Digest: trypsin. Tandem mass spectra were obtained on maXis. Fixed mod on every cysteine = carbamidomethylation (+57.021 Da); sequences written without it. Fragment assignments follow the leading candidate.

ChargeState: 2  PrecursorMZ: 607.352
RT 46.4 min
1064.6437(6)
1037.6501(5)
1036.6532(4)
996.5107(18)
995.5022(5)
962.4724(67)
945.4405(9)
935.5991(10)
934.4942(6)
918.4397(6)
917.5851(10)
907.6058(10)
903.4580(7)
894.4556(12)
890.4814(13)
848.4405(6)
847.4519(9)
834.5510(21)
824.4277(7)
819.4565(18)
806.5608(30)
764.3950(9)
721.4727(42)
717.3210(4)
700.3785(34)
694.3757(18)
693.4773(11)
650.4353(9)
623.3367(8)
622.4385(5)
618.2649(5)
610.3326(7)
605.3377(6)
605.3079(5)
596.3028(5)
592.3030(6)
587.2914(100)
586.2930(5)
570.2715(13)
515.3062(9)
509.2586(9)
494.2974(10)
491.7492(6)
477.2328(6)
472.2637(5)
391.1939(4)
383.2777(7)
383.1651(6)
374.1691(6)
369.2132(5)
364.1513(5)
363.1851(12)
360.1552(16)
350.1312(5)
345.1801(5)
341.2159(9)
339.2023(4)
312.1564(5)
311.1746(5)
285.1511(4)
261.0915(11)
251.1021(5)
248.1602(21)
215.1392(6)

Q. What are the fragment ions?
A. y2-18 = 261.0915, b3 = 383.2777, a6 = 622.4385, b6 = 650.4353, a7 = 693.4773, b7 = 721.4727, a8 = 806.5608, b8 = 834.5510, a9 = 907.6058, b9-18 = 917.5851, b9 = 935.5991, a10 = 1036.6532, a10 iso1 = 1037.6501, b10 = 1064.6437

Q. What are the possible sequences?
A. ILRPGLAITEM (0.99)

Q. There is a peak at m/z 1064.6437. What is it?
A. That peak, m/z 1064.6437, is b10: the first 10 residues (ILRPGLAITE), charge 1+.

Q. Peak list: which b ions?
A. b3, b6, b7, b8, b9 and b10.

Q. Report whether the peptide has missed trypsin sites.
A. None present.